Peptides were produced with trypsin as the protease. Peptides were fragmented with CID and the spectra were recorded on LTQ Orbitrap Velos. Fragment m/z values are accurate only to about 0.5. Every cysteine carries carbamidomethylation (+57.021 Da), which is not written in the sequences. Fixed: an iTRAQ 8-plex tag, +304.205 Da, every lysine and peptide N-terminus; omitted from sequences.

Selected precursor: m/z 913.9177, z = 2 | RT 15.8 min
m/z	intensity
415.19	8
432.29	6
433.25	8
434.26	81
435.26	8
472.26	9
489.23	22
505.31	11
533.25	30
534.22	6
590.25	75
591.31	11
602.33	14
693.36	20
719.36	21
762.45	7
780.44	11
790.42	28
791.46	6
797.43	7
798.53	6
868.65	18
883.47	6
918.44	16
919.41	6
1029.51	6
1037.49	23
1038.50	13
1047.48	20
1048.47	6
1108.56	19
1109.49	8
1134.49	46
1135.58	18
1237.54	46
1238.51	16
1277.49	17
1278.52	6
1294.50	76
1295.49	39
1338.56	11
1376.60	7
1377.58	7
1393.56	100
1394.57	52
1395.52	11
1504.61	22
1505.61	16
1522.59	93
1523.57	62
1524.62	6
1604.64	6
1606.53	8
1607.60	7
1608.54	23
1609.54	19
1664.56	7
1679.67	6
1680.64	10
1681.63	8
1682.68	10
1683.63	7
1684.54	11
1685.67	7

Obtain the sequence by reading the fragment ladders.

The neutral mass calculated from the precursor m/z 913.9177 and charge 2+ is 1825.821 Da.

y series, reading in from the C-terminus, initial value water plus a proton (19.018):
y? 432.29: +413.27 = a gap, not read here
y? 489.23: +56.94 = G
y? 590.25: +101.02 = T
y? 719.36: +129.11 = E
y? 790.42: +71.06 = A
y? 918.44: +128.02 = Q
y? 1047.48: +129.04 = E
y? 1134.49: +87.01 = S
y? 1294.50: +160.01 = C(+57.02)
y? 1393.56: +99.06 = V
From: last y ion; to: whole peptide (MH+); difference: 433.27 = E with the terminal +304.21

b series, reading in from the N-terminus, initial value a proton (1.007):
b1 434.26: +433.25 = E with the terminal +304.21
b2 533.25: +98.99 = V
b3 693.36: +160.11 = C(+57.02)
b4 780.44: +87.08 = S
b6 1037.49: +257.05 = a gap, perhaps A + W, or C(+57.02) + P, or E + Q, or R + T
b7 1108.56: +71.07 = A
b8 1237.54: +128.98 = E
b9 1338.56: +101.02 = T

The steps fix EVCSEQAETG{413.27}, where a mass stands for residues that they leave open.

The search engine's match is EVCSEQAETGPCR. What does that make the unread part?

Gap 413.27 -> PC[Carbamidomethyl]R (413.185)
Peptide mass: 1825.824 Da (calculated).

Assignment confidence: very high
Fragment annotation:
415.19 → y3-NH3
432.29 → y3
434.26 → b1
435.26 → b1 isotope
472.26 → y4-NH3
489.23 → y4
505.31 → a2
533.25 → b2
534.22 → b2 isotope
590.25 → y5
591.31 → y5 isotope
693.36 → b3
719.36 → y6
762.45 → b4-H2O
780.44 → b4
790.42 → y7
791.46 → y7 isotope
918.44 → y8
919.41 → y8 isotope
1029.51 → y9-H2O
1037.49 → b6
1038.50 → b6 isotope
1047.48 → y9
1048.47 → y9 isotope
1108.56 → b7
1109.49 → b7 isotope
1134.49 → y10
1135.58 → y10 isotope
1237.54 → b8
1238.51 → b8 isotope
1277.49 → y11-NH3
1278.52 → y11-NH3 isotope
1294.50 → y11
1295.49 → y11 isotope
1338.56 → b9
1376.60 → y12-NH3
1393.56 → y12
1394.57 → y12 isotope